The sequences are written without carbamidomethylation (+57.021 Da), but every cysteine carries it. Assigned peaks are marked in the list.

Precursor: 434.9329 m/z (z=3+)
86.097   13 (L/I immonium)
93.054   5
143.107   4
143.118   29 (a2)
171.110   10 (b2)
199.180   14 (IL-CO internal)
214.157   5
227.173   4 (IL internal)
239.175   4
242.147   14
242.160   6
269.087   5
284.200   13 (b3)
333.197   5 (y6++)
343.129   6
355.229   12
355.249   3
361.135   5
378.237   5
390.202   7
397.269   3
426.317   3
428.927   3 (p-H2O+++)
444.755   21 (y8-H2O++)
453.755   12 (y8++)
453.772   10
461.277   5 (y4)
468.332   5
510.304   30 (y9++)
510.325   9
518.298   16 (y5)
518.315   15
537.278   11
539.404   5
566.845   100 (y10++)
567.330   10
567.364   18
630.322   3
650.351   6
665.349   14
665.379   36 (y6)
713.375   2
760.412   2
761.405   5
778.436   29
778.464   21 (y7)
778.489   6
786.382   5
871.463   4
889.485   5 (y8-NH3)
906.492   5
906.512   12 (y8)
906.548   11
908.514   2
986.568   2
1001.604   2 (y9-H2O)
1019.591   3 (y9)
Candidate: GILLQLFGGTRK
Confidence in the match: confident
Alternatives: none
Calculated monoisotopic mass: 1301.7820 Da; Explained intensity: 57%; Cleavages seen: 7 of 11; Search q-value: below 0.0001

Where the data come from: organism=Homo sapiens. Recorded for this sample: strain: induced pluripotent stem cell line 606A1, passage 46; material: cell lysate. Protease: trypsin. Instrument | TripleTOF 5600.